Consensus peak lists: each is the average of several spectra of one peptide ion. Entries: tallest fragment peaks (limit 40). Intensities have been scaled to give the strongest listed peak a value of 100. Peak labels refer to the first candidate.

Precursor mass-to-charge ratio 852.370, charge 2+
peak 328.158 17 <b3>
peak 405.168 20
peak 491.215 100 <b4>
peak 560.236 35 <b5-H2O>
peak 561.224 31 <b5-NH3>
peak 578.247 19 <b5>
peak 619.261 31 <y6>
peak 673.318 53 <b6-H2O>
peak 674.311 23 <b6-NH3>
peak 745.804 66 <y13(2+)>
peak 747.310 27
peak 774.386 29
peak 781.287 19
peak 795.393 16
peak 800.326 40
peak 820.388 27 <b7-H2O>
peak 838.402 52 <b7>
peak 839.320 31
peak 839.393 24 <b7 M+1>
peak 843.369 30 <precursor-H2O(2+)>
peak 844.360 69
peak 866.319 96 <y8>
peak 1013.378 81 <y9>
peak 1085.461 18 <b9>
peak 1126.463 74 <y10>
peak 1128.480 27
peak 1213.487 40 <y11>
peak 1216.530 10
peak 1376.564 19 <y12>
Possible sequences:
1) NVNYSIFSC(cam)GN(deam)GNEK - 0.80
2) NVNYSIFSC(cam)GNGN(deam)EK - 0.20
The site of the modification is ambiguous.
Protein: DNA-directed RNA polymerase subunit alpha (rpoA, P09562)

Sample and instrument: This one is from Zea mays. Tandem mass spectra were obtained by CID.